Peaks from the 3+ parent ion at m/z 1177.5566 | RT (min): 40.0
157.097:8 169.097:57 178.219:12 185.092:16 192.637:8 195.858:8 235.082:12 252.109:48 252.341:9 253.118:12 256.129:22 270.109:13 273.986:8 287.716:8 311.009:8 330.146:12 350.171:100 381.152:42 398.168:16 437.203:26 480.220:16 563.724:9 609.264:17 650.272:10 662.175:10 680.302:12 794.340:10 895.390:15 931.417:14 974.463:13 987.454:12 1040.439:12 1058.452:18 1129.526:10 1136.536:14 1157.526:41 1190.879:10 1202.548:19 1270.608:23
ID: NHEVEANTYVLKPGDQFGGSQITNPSYFSPAY, probability 90%
Calculated mass: 3529.6426 Da
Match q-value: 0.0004
Protein: cellulase (Fjoh_1022, A5FL64)
Precursor neutral mass: 3529.648 Da
Order not fixed by the main ion series: N1-H2, K12-Q21, I22-N24, P25-F28, A31-Y32
Interpreted peaks: 253.118 is y2; 350.171 is y3; 437.203 is y4; 931.417 is y8; 252.109 is b2; 381.152 is b3; 480.220 is b4; 609.264 is b5; 680.302 is b6; 794.340 is b7; 895.390 is b8; 1058.452 is b9; 1157.526 is b10; 1270.608 is b11; 1136.536 is b21^2; 235.082 is b2-NH3; 1040.439 is b9-H2O; 1129.526 is a10; 157.097 is PS-CO internal; 169.097 is PA internal; 185.092 is PS internal; 256.129 is SPA internal; 270.109 is PGD internal; 398.168 is SYF internal

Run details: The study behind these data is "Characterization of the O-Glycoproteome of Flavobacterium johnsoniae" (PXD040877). Derived from Flavobacterium johnsoniae UW101. Conditions of this sample: strain: UW101; extract: SDS-PAGE gel bands, trypsin digest. Digestion protease: trypsin. The mass spectrometer used for acquisition was Orbitrap Fusion Lumos.